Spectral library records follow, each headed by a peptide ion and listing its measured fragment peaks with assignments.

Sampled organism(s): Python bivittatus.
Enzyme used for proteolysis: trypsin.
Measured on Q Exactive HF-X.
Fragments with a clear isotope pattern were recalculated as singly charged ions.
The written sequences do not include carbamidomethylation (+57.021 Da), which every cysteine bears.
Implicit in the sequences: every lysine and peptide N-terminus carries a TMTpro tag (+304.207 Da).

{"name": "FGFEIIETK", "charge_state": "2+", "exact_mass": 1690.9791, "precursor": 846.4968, "peakList": [[110.07,2],[120.08,2,"F immonium"],[136.08,1],[159.09,1],[173.15,1],[175.12,2],[179.17,2],[230.17,15],[232.18,3],[233.18,7],[248.19,1],[305.21,15,"tag ion"],[323.22,2],[334.14,2,"int GFE"],[388.29,3],[404.28,2],[424.29,8,"a1"],[447.22,2,"int GFEI"],[451.32,17,"y1"],[452.28,18,"b1"],[491.32,1],[509.30,8,"b2"],[552.37,22,"y2"],[604.40,2],[628.38,6,"a3"],[656.37,10,"b3"],[663.40,4,"y3-H2O"],[681.41,21,"y3"],[743.38,1],[751.47,5],[757.42,8,"a4"],[785.42,33,"b4"],[794.49,21,"y4"],[863.44,4],[870.51,5,"a5"],[898.50,31,"b5"],[907.58,10,"y5"],[933.48,3],[977.53,1],[983.59,3,"a6"],[1011.58,22,"b6"],[1036.62,6,"y6"],[1046.57,4],[1083.58,1],[1107.57,1],[1112.63,1,"a7"],[1140.63,18,"b7"],[1183.69,2,"y7"],[1202.69,5],[1223.66,2,"b8-H2O"],[1240.71,7,"y8"],[1241.68,6,"b8"],[1259.69,2],[1299.68,1],[1305.70,2],[1315.78,2],[1381.75,1],[1387.78,6],[1444.80,1],[1459.81,3],[1462.82,5],[1491.87,2],[1513.83,5],[1516.84,1],[1517.85,6],[1530.85,36],[1535.87,69],[1673.98,5],[1691.99,100,"precursor"],[2381.31,2]]}
Confidence: 0.99

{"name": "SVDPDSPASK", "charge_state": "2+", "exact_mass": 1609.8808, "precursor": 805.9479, "peakList": [[173.15,2],[175.12,2],[179.17,2],[230.17,16],[232.18,4],[233.18,9],[248.19,1],[300.12,2,"int PDS"],[305.21,12,"tag ion"],[364.25,3,"a1"],[374.24,1],[377.21,1],[388.29,4],[392.25,20,"b1"],[451.32,17,"y1"],[463.32,5,"a2"],[473.30,2,"b2-H2O"],[491.32,12,"b2"],[508.34,1],[534.36,2],[538.35,17,"y2"],[546.31,2],[551.32,2],[561.30,1],[588.33,1,"b3-H2O"],[605.34,2],[606.34,99,"b3"],[609.39,4,"y3"],[632.34,1],[633.34,2],[638.35,2],[688.43,1,"y4-H2O"],[701.35,1],[706.44,34,"y4"],[775.46,2,"y5-H2O"],[776.39,3],[793.47,44,"y5"],[818.42,29,"b5"],[844.42,3],[845.42,9],[848.43,5],[850.44,8],[877.46,2,"a6"],[887.44,3,"b6-H2O"],[905.45,11,"b6"],[908.50,4,"y6"],[987.54,4,"y7-H2O"],[1005.55,69,"y7"],[1045.55,1,"a8"],[1073.54,4,"b8"],[1120.58,7,"y8"],[1142.56,1,"b9-H2O"],[1160.58,2,"b9"],[1219.65,3,"y9"],[1306.68,3],[1378.71,2],[1381.72,3],[1390.66,1],[1432.74,6],[1437.75,3],[1449.75,27],[1454.77,41],[1528.77,1],[1546.77,4],[1580.88,1],[1592.88,5],[1610.89,100,"precursor"],[2255.25,2],[2259.27,5]]}
Confidence: 0.99

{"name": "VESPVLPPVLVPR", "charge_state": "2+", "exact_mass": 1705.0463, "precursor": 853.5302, "peakList": [[110.07,7],[112.09,2,"R-NH3 immonium"],[115.09,1],[120.08,5],[136.08,5],[154.16,3],[155.16,3],[157.16,1],[157.17,4],[158.09,1,"y1-NH3"],[159.09,1],[169.13,1],[173.15,1],[175.12,9,"y1"],[179.17,2],[197.13,2],[227.10,2],[228.13,2],[230.17,11],[232.18,2],[233.18,5],[250.12,3],[255.15,4,"y2-NH3"],[272.17,9,"y2"],[278.11,2],[294.18,5,"int PPV"],[305.21,12,"tag ion"],[323.23,10],[349.15,2],[371.24,2,"y3"],[376.29,10,"a1"],[388.29,2],[404.28,19,"b1"],[407.27,6,"int PVLP"],[418.30,2],[420.24,5],[433.27,1],[451.32,10],[468.28,1],[484.32,2,"y4"],[505.33,1,"a2"],[506.33,9,"int PPVLV"],[515.33,3],[518.33,1],[520.31,2],[533.33,11,"b2"],[547.32,7],[564.31,1],[565.32,2],[592.37,3,"a3"],[602.35,2,"b3-H2O"],[620.36,12,"b3"],[639.38,2],[649.36,2],[667.37,3],[677.36,2],[680.45,2,"y6"],[713.42,1],[760.47,4,"y7-NH3"],[776.43,3],[777.50,24,"y7"],[788.48,2,"a5"],[816.48,12,"b5"],[825.46,2],[832.45,2],[875.49,2],[890.58,5,"y8"],[901.57,3,"a6"],[929.56,21,"b6"],[931.52,1],[989.65,2,"y9"],[994.57,3],[996.57,2],[1026.62,2,"b7"],[1030.59,1],[1037.49,1],[1086.70,19,"y10"],[1101.63,2],[1160.63,1],[1173.74,20,"y11"],[1284.77,3,"y12-H2O"],[1287.71,6],[1302.78,19,"y12"],[1401.85,3],[1473.88,3],[1476.90,4],[1521.85,6],[1527.90,4],[1532.91,7],[1544.72,1],[1544.92,40],[1546.80,2],[1549.94,75],[1550.82,7],[1552.80,3],[1574.92,2],[1577.93,3],[1688.04,2],[1705.85,3],[1706.06,100,"precursor"]]}
Confidence: 0.99